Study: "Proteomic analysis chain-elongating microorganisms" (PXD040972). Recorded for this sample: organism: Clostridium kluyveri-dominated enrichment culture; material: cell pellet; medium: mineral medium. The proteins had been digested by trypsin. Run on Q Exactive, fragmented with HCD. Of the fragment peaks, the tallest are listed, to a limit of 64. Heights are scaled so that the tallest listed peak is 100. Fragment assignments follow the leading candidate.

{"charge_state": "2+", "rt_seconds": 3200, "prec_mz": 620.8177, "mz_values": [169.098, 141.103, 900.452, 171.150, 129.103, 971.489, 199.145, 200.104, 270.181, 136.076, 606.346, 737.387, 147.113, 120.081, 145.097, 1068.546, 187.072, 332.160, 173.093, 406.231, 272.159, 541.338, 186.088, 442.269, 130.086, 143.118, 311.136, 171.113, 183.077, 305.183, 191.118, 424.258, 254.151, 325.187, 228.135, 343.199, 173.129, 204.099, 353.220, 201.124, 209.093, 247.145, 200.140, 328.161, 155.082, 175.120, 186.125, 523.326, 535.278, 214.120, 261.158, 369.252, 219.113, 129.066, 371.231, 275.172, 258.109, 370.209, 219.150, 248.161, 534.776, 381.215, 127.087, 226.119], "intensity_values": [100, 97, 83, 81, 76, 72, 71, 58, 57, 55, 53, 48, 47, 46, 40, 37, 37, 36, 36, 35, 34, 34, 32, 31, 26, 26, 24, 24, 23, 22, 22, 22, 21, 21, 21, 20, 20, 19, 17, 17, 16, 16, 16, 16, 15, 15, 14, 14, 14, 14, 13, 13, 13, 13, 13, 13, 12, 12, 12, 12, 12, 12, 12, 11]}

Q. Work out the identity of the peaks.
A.
147.11: y1
248.16: y2
305.18: y3
406.23: y4
606.35: y6
737.39: y7
900.45: y8
971.49: y9
1068.55: y10
534.78: y10²⁺
173.09: b2
129.10: y1-H2O
130.09: y1-NH3
155.08: b2-H2O
145.10: a2
254.15: int. ITG-H2O
272.16: int. ITG
332.16: int. PAY
136.08: immonium Y
535.28: y10²⁺ isotope

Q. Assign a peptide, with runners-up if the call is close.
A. ATPAYMSITGTK, 99%

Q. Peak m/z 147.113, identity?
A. What appears at m/z 147.113 is y1, namely the last residue (K), charge 1+.

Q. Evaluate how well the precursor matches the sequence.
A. A theoretical m/z of 620.8157 puts the error at +3.2 ppm.

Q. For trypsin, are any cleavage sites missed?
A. None were missed.